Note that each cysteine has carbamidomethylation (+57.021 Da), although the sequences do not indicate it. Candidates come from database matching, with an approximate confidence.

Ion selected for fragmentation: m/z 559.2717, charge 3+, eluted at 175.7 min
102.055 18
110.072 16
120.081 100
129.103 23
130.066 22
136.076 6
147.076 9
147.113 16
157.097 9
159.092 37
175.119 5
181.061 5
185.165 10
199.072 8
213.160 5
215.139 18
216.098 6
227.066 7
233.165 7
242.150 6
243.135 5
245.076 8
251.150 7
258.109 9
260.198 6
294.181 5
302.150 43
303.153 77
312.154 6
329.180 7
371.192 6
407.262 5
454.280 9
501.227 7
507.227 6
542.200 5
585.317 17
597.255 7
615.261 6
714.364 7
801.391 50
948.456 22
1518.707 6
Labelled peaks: 147.113 -> y1+ | 260.198 -> y2+ | 454.280 -> y4+ | 585.317 -> y5+ | 714.364 -> y6+ | 801.391 -> y7+ | 948.456 -> y8+ | 245.076 -> b2+ | 615.261 -> b5+ | 129.103 -> y1-H2O+ | 227.066 -> b2-H2O+ | 597.255 -> b5-H2O+ | 102.055 -> a1+ | 215.139 -> internal-EL-CO | 242.150 -> internal-IQ | 243.135 -> internal-EL | 251.150 -> internal-HL | 258.109 -> internal-QE | 371.192 -> internal-IQE | 110.072 -> immonium H | 120.081 -> immonium F
Top candidate: EDIQELFSEMGHLK
Conf.: firm, 99%
Other contenders: none close
Mods: none
Calculated mass: 1674.7923 Da
Precursor error: +0.6 ppm
Matched intensity: 55%
Cleavages seen: 9 of 13
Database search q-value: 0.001
Observed mass: 1674.793 Da

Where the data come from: The proteins had been digested by trypsin. The peptides were measured on Q Exactive.